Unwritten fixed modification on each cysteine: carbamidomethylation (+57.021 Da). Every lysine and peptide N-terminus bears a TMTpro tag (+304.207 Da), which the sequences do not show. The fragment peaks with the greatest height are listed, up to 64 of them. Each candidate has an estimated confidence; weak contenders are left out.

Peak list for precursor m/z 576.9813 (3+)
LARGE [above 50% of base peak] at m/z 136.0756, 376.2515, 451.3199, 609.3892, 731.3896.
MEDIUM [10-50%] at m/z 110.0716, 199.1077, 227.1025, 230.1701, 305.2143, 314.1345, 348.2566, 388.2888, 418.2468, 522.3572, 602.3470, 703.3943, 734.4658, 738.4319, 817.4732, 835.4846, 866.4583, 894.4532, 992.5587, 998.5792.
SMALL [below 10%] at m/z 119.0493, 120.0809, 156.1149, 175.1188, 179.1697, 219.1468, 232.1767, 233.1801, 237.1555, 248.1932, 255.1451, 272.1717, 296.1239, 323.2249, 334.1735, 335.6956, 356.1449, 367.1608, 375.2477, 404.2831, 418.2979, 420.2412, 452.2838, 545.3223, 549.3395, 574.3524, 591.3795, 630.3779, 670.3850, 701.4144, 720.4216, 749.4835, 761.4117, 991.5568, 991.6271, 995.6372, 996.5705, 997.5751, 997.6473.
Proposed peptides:
  APEEYPESAK (0.99)
Elemental formula: C65[13C]14H123N13[15N]4O25
Share of listed intensity explained: 76%
Backbone bonds with an ion: 8 of 9
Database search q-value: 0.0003
Protein match: N(G),N(G)-dimethylarginine dimethylaminohydrolase 1 isoform X1 (DDAH1, A0A9F2R4P2)
Peak annotations: {"immonium Y": 136.08, "int. PE-CO": 199.11, "int. PE": 227.10, "int. PES-H2O": 296.12, "cleaved tag": 305.21, "int. PES": 314.13, "a1": 348.26, "int. PEE": 356.14, "b1": 376.25, "y5(2+)": 418.25, "y1": 451.32, "y2": 522.36, "a3": 574.35, "y3-H2O": 591.38, "b3": 602.35, "y3": 609.39, "a4": 703.39, "y4-H2O": 720.42, "b4": 731.39, "y4": 738.43, "y5-H2O": 817.47, "y5": 835.48, "a5": 866.46, "b5": 894.45}

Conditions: Sample origin: Python bivittatus. Sample conditions: material: heart ventricle tissue; mixed: pooled feeding timepoints (TMT multiplex). Protease: trypsin. Instrument of acquisition: Q Exactive HF-X. The software merged each recognised isotope cluster into one peak at charge 1.